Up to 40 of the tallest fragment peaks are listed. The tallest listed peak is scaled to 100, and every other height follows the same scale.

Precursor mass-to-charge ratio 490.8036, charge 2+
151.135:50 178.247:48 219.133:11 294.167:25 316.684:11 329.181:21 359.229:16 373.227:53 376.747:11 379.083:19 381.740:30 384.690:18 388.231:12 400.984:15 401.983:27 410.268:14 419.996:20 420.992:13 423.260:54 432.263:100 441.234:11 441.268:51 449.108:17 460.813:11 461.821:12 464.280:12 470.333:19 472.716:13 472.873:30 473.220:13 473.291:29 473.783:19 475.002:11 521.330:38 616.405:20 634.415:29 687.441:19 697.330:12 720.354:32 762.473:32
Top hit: HRVKIQTV
Est. probability: 0.99
Other contenders: n/a
PTMs: none
Formula: C43H77N15O11
Monoisotopic mass: 979.5927 Da
Error: -0.1 ppm
Explained intensity: 43%
Backbone bonds with an ion: 5 of 7
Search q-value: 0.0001
Species: Homo sapiens
Peaks accounted for: y2 (219.133) | y6 (687.441) | b2 (294.167) | b4 (521.330) | b5 (634.415) | b6 (762.473) | b6²⁺ (381.740) | b7²⁺ (432.263) | y3-H2O (329.181) | b5-H2O (616.405) | b6-NH3²⁺ (373.227) | b7-H2O²⁺ (423.260)

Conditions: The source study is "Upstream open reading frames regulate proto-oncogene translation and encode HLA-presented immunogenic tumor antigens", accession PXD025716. The sample derives from Homo sapiens. Protease treatment was omitted before the peptides were measured. Acquired with CID fragmentation.